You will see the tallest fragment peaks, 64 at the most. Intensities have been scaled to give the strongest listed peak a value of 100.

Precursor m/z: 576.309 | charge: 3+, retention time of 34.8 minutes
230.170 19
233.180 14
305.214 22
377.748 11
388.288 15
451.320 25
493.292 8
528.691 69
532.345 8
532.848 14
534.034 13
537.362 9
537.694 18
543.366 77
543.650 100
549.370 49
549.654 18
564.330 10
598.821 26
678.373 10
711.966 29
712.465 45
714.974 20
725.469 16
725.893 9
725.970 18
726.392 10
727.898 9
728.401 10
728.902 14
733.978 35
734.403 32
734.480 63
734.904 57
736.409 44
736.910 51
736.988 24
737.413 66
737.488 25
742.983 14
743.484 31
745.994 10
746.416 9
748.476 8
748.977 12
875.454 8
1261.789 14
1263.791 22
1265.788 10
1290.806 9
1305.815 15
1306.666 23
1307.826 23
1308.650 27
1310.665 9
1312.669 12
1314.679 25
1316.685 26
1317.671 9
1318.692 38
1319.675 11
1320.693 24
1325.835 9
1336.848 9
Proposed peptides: {"[+304.2071]-STANQS[+79.9663]FRK[+304.2071]": "90%"}
PTMs: a TMTpro tag on the N-terminus, phosphorylation on S6 and a TMTpro tag on K9
Explained intensity: 13%
Taxon: Homo sapiens
Neutral mass: 1725.905 Da
Residues the ladder does not order: S1-T2, Q5-S6, F7-R8
Identified fragments:
| m/z | ion |
|---|---|
| 451.320 | y1 +K[+304.2071] |
| 377.748 | y3++ +FR |
| 493.292 | b2 +[+304.2071]-ST |
| 564.330 | b3 +A |
| 678.373 | b4 +N |
| 1317.671 | y8-H2O |
| 875.454 | b6-H3PO4 |
| 543.650 | parent-H3PO4+++ |
| 305.214 | intact tag |

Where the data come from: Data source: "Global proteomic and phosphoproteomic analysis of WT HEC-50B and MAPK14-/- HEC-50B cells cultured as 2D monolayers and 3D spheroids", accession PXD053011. Organism of origin: Homo sapiens. Experimental condition: strain: HEC-50B; material: cells; time: 12 days culture; extract: phosphopeptides (Fe-NTA enrichment); mixed conditions: wild type and MAPK14 knockout, 2D monolayer and 3D spheroid; fraction: 1. Digestion protease: trypsin. Fragmentation by HCD; spectra measured on Orbitrap Exploris 480.